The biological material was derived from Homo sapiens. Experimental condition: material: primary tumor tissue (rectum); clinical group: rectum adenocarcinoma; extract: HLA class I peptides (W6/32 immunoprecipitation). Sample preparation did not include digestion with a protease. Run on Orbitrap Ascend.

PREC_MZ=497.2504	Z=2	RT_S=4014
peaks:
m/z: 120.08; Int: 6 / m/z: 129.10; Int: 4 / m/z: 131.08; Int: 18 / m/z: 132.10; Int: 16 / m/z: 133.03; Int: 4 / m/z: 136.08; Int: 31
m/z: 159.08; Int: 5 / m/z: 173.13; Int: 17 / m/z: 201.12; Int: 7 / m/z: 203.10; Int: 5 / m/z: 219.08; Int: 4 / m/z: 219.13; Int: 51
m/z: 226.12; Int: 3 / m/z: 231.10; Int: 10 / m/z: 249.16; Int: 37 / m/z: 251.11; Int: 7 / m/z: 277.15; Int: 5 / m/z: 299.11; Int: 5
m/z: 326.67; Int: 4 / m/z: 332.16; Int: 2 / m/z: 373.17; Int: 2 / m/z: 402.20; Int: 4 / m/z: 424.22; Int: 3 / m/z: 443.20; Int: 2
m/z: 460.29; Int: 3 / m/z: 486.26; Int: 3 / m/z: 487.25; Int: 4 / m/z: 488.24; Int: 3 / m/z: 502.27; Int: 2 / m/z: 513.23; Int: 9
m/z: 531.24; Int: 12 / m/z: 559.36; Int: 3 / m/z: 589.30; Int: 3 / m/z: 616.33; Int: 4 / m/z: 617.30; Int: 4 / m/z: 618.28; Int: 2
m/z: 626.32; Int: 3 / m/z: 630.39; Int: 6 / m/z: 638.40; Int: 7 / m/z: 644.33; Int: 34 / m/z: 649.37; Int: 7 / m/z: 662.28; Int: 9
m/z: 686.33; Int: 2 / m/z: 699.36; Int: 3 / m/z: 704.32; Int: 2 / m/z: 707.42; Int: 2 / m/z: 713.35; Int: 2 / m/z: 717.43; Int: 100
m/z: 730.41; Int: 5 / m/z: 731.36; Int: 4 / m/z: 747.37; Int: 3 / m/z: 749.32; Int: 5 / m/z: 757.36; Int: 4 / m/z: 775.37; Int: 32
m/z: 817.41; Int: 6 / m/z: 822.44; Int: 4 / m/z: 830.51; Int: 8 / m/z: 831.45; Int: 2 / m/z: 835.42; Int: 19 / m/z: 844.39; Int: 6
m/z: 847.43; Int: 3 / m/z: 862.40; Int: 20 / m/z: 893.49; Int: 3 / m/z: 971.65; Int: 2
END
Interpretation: SADKEIMSL 0.99
Modifications: none
Monoisotopic mass: 992.4848 Da
Share of listed intensity explained: 44%
Bond coverage: 6 of 8
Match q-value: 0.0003
Protein match: E3 ubiquitin-protein ligase TRAIP (TRAIP, Q9BWF2)
Protein's organism: Homo sapiens
Measured neutral mass: 992.486 Da
Fragment matches:
131.08: a2
132.10: y1
159.08: b2
201.12: y2-18
219.08: internal-MS
219.13: y2
332.16: y3-18
373.17: internal-DKE
402.20: b4
486.26: internal-DKEI
488.24: precursor-18^2
502.27: internal-KEIM
513.23: b5-18
531.24: b5
616.33: a6
626.32: b6-18
644.33: b6
747.37: a7
757.36: b7-18
775.37: b7
817.41: y7-18
835.42: y7
844.39: b8-18
862.40: b8
Looks chimeric with: YLSAVRATL, charge 2, m/z 497.29; its peaks: b2 277.15, y4 460.29, y5 559.36, y6 630.39, y7 717.43, y8 830.51